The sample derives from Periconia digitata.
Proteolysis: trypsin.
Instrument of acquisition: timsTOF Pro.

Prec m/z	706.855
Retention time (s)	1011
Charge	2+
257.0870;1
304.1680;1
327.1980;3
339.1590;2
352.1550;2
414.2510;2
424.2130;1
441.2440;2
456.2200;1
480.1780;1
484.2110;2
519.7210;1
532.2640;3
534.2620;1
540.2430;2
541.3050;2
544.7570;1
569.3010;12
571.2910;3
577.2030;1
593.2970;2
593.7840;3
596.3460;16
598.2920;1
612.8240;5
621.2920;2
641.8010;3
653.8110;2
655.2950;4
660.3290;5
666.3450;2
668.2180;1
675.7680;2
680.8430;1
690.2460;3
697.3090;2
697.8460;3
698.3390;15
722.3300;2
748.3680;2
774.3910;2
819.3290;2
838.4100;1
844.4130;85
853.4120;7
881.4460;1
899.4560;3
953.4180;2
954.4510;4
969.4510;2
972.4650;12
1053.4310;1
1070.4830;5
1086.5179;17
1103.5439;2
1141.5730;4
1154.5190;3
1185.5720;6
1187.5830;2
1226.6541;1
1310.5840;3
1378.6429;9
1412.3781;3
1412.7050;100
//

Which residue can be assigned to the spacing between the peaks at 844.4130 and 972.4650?
Gap 128.0520: glutamine (Q), residue mass 128.0586.

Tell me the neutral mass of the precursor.
Multiplying (m/z − 1.00728) by 2 gives a neutral mass of 1411.695 Da.

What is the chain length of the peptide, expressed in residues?
It has 13 residues.

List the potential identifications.
1) INVNQPSGADIER, probability 0.99

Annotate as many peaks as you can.
327.1980 [b3]; 424.2130 [b4-NH3]; 441.2440 [b4]; 456.2200 [int(NVNQ)]; 532.2640 [y4]; 541.3050 [a5]; 569.3010 [b5]; 593.2970 [y11^2+]; 641.8010 [y12-NH3^2+]; 660.3290 [y6]; 666.3450 [b6]; 697.8460 [precursor-H2O^2+]; 698.3390 [precursor-NH3^2+]; 844.4130 [y8]; 881.4460 [b9]; 954.4510 [y9-H2O]; 972.4650 [y9]; 1086.5179 [y10]; 1185.5720 [y11]; 1412.7050 [precursor]

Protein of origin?
K Homology domain-containing protein (PDIGIT_LOCUS1643, A0A9W4U5N1), residues 418 to 430.